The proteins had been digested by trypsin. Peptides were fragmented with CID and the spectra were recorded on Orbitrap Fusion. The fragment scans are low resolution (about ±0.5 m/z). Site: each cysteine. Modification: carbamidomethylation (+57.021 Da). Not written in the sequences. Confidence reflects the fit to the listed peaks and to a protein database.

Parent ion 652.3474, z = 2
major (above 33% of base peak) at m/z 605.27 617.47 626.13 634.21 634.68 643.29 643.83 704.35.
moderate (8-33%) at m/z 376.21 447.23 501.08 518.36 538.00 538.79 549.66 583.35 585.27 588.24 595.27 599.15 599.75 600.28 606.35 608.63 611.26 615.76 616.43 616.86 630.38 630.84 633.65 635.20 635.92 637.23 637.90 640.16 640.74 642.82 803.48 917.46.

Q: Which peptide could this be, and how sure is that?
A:
  ASDINVVSAATQK (prob. 99%)

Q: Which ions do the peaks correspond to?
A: 376.21 = y3 | 447.23 = y4 | 501.08 = b5 | 518.36 = y5 | 588.24 = y6-NH3 | 600.28 = b6 | 605.27 = y6 | 606.35 = y6 isotope | 616.86 = y12++ | 643.29 = prec-H2O++ | 704.35 = y7 | 803.48 = y8 | 917.46 = y9

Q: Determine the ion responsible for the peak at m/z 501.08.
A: You are looking at b5 at m/z 501.08, which corresponds to the first 5 residues (ASDIN), charge 1+.

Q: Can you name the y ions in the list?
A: y3, y4, y5, y6, y7, y8, y9 and y12.

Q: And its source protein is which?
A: K(+) efflux antiporter 3, chloroplastic (KEA3, Q9M0Z3), residues 708 to 720; the same sequence is also encoded elsewhere (other genes: 2).

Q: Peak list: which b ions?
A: b5 and b6.